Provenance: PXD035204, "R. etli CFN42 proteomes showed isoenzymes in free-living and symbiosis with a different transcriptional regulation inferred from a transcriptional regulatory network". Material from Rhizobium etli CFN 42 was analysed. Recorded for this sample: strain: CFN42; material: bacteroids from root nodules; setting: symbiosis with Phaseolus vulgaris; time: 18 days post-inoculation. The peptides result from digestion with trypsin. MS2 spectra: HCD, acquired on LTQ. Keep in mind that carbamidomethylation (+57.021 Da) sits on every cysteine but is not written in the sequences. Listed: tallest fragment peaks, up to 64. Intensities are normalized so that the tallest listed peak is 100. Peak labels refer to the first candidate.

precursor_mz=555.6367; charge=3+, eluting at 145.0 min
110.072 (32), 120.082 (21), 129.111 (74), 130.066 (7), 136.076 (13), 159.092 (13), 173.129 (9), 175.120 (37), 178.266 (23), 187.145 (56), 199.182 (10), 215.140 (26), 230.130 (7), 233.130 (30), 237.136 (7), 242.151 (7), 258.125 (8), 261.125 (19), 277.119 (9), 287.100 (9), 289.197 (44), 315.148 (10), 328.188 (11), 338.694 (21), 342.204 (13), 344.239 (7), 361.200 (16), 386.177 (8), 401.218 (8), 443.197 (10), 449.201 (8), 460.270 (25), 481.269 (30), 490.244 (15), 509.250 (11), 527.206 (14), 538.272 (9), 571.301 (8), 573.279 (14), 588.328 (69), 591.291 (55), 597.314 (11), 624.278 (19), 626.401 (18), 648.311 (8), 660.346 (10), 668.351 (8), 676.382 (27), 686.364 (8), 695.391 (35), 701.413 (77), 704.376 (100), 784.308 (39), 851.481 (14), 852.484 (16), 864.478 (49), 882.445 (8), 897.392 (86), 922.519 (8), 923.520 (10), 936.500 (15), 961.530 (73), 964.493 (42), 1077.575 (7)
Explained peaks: 120.082: immonium F, 136.076: immonium Y, 159.092: immonium W, 175.120: y1, 187.145: int. TL-CO, 215.140: int. TL, 233.130: int. PY-CO, 242.151: int. LQ, 261.125: int. PY, 361.200: y2, 401.218: b7 2+, 460.270: y3, 481.269: y7 2+, 490.244: b4, 571.301: y4-NH3, 573.279: b5-H2O, 588.328: y4, 591.291: b5, 676.382: a6, 686.364: b6-H2O, 701.413: y5, 704.376: b6, 864.478: y6, 936.500: a8, 961.530: y7, 964.493: b8, 1077.575: b9
First choice: FRADTLPYLQVWR, 99%
Chemical formula: C79H117N21O19
Calculated mass: 1663.8835 Da
Explained intensity: 57%
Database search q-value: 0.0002
Species: Rhizobium etli
Observed mass: 1663.888 Da
Order not fixed by the main ion series: F1-D4